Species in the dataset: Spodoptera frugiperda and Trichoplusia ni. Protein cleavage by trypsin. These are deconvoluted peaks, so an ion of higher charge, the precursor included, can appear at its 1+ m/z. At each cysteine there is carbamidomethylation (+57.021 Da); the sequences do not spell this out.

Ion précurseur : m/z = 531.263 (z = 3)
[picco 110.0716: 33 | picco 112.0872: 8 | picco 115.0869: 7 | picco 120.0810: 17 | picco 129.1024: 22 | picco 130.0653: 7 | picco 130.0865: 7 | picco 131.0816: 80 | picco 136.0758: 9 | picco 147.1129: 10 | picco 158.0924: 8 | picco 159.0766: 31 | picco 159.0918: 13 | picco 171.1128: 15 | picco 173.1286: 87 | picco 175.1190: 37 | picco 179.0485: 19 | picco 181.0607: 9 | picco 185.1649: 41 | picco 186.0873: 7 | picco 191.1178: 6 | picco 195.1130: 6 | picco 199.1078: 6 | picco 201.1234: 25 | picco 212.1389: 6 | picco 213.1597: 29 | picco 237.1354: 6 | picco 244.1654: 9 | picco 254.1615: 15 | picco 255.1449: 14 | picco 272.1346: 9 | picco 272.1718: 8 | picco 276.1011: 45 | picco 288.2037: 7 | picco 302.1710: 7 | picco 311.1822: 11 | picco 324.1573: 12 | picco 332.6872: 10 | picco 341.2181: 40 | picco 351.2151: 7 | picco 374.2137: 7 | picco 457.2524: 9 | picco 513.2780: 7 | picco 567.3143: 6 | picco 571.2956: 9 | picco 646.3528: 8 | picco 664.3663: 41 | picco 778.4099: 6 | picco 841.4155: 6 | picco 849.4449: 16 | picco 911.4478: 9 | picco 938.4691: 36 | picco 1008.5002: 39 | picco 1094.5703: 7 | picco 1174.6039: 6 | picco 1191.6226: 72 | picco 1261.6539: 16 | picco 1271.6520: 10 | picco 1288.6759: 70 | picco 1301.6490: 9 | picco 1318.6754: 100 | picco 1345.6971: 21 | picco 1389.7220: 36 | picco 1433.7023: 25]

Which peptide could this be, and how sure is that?
SADGPRPPGWNGQPR
Probability: 99%

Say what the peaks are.
R-NH3 immonium (112.0872) | a2 (131.0816) | y1-NH3 (158.0924) | b2 (159.0766) | W immonium (159.0918) | y1 (175.1190) | y2-H2O (254.1615) | y2-NH3 (255.1449) | y2 (272.1718) | int. GPR (311.1822) | int. PRP (351.2151) | y4 (457.2524) | y5 (571.2956) | y8 (911.4478) | y9 (1008.5002) | y11 (1261.6539) | y12-NH3 (1301.6490) | y12 (1318.6754) | y13 (1433.7023)

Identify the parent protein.
Serine/threonine protein phosphatase 2A regulatory subunit (LOC118275272, A0A9R0DDW3, Spodoptera frugiperda), residues 54 to 68; the same sequence is also encoded elsewhere (other genes: 2).

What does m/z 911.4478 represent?
Peak m/z 911.4478 -> y8: the last 8 residues (PGWNGQPR), charge 1+.

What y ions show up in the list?
y1, y2, y4, y5, y8, y9, y11, y12 and y13.